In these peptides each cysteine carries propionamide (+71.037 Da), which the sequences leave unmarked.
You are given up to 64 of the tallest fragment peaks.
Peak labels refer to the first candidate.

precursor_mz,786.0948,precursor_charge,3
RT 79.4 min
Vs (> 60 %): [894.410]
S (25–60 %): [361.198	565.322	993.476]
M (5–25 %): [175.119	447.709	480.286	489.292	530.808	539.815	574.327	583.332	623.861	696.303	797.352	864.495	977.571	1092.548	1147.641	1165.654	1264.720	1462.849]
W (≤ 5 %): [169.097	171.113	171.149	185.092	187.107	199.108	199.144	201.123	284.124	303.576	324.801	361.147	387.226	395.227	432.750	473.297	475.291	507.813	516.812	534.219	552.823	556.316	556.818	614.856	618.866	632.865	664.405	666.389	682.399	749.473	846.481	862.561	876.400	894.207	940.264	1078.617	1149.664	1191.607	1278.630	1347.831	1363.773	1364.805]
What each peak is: 175.119 y1 +R | 361.198 y2 +W | 696.303 y5 +GYD | 797.352 y6 +T | 894.410 y7 +P | 447.709 y7 2+ | 993.476 y8 +V | 1092.548 y9 +V | 1191.607 y10 +V | 1278.630 y11 +S | 284.124 b3 +DPA | 666.389 b6 +LRL | 864.495 b8 +PT | 432.750 b8 2+ | 977.571 b9 +I | 489.292 b9 2+ | 1078.617 b10 +T | 539.815 b10 2+ | 1165.654 b11 +S | 583.332 b11 2+ | 1264.720 b12 +V | 632.865 b12 2+ | 1363.773 b13 +V | 682.399 b13 2+ | 1462.849 b14 +V | 876.400 y7-H2O | 846.481 b8-H2O | 480.286 b9-H2O 2+ | 530.808 b10-H2O 2+ | 1147.641 b11-H2O | 574.327 b11-H2O 2+ | 623.861 b12-H2O 2+ | 185.092 a2 | 169.097 int. PA | 171.113 int. PT-CO | 171.149 int. VV-CO | 187.107 int. SV | 199.108 int. PT | 199.144 int. VV | 534.219 int. PTGYD
Suggested sequence: DPALRLPTITSVVVPTGYDWR
Probability correct: 99%
Alternative assignments: nothing close
Modified residues: none
Theoretical neutral mass: 2355.2587 Da
Cleavages seen: 13 of 20
From protein: Alanine--glyoxylate aminotransferase (AGXT, A7MBF1)
Neutral mass: 2355.263 Da
Residues whose order the peaks leave open: D1-A3, L4-L6, P7-T8, G17-D19

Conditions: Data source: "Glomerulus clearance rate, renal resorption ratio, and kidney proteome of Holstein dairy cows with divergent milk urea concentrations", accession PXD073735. Organism of origin: Bos taurus. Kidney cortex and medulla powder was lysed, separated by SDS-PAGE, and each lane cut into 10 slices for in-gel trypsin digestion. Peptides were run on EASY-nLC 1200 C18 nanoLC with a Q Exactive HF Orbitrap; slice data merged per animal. Sample conditions: strain: German Holstein; material: kidney cortex and medulla; medium: total mixed ration, 15% crude protein. Cleavage enzyme: trypsin. The spectra were recorded on Q Exactive HF.